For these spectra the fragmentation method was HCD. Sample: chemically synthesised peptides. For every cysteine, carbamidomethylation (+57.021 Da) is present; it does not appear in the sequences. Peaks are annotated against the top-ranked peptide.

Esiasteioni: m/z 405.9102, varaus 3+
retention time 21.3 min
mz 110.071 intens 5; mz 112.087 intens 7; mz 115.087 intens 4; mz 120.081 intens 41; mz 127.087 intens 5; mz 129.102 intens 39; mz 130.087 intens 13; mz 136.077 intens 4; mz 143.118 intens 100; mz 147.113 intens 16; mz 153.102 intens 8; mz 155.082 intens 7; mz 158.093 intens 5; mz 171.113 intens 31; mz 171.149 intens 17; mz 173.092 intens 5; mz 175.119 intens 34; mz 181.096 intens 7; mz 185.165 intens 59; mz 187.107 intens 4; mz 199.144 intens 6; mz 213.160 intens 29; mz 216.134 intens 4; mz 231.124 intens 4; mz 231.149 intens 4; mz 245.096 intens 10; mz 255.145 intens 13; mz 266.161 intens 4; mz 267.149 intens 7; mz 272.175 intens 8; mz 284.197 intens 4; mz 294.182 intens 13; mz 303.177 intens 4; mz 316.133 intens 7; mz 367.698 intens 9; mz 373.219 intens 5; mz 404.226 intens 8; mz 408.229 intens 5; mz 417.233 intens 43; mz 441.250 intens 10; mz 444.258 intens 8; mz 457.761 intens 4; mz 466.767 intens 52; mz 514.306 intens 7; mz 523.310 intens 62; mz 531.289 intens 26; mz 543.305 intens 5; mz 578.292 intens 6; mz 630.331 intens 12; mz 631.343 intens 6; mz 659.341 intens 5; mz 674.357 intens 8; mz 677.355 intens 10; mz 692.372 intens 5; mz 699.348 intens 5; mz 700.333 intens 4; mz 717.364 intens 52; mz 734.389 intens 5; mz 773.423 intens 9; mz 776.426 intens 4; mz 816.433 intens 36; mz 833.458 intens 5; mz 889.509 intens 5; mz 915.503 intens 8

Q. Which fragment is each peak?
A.
| m/z | ion |
|---|---|
| 175.119 | y1 +R |
| 303.177 | y2 +Q |
| 404.226 | y3 +T |
| 734.389 | y6 +SSR |
| 367.698 | y6²⁺ |
| 833.458 | y7 +V |
| 417.233 | y7²⁺ |
| 466.767 | y8²⁺ +V |
| 523.310 | y9²⁺ +L |
| 171.113 | b2 +AV |
| 284.197 | b3 +L |
| 158.093 | y1-NH3 |
| 543.305 | y4-NH3 |
| 630.331 | y5-NH3 |
| 717.364 | y6-NH3 |
| 816.433 | y7-NH3 |
| 408.229 | y7-H2O²⁺ |
| 915.503 | y8-NH3 |
| 457.761 | y8-H2O²⁺ |
| 514.306 | y9-H2O²⁺ |
| 153.102 | b2-H2O |
| 143.118 | a2 |
| 171.149 | int VV-CO |
| 185.165 | int VL-CO |
| 187.107 | int VS |
| 199.144 | int VV |
| 213.160 | int VL |
| 112.087 | R-NH3 immonium |

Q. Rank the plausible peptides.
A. {"AVLVVSSRTQR": "99%"}

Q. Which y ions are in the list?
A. y1, y2, y3, y6, y7, y8 and y9.

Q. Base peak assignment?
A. Ion a2 is the peak at m/z 143.118: the first 2 residues (AV), charge 1+, minus CO.

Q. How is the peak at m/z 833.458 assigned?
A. mz=833.458; ion=y7; description=the last 7 residues (VSSRTQR), charge 1+

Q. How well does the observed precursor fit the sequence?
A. Compared with the calculated m/z (405.9104), the error amounts to -0.6 ppm.